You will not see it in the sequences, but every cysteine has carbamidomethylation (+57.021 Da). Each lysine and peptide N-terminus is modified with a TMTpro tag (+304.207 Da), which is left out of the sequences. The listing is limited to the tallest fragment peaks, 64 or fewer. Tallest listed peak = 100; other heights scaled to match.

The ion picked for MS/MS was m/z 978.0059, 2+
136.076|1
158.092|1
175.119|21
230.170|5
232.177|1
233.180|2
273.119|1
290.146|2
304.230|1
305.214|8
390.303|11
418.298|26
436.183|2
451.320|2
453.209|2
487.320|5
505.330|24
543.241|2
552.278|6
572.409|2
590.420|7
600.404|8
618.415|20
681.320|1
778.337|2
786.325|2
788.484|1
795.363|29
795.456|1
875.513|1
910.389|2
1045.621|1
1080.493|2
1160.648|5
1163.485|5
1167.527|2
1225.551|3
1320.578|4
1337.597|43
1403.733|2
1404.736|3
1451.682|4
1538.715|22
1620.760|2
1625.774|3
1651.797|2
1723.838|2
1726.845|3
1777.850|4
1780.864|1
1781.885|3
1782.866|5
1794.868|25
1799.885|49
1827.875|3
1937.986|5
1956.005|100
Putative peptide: ISIP[Oxidation]GSGLDNEVYDR
Certainty: leaning, 75%
Runners-up: none found
Identified fragments: 136.08: imm Y, 158.09: y1-NH3, 175.12: y1, 273.12: y2-NH3, 290.15: y2, 305.21: cleaved tag, 390.30: a1, 418.30: b1, 436.18: y3-NH3, 453.21: y3, 487.32: b2-H2O, 505.33: b2, 543.24: internal P[Oxidation]GSGLD, 552.28: y4, 590.42: a3, 600.40: b3-H2O, 618.42: b3, 681.32: y5, 778.34: y6-NH3, 788.48: b5, 795.36: y6, 875.51: b6, 910.39: y7, 1045.62: b8, 1080.49: y9, 1160.65: b9, 1167.53: y10, 1320.58: y12-NH3, 1337.60: y12, 1403.73: b11, 1404.74: b11 13C

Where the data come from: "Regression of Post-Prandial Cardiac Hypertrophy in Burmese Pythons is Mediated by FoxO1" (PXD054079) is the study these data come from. The sample derives from Python bivittatus. The sample: material: heart ventricle tissue; mixed: pooled feeding timepoints (TMT multiplex). The proteins underwent trypsin digestion. The measurements were made on Q Exactive HF-X. These are deconvoluted peaks, so an ion of higher charge, the precursor included, can appear at its 1+ m/z.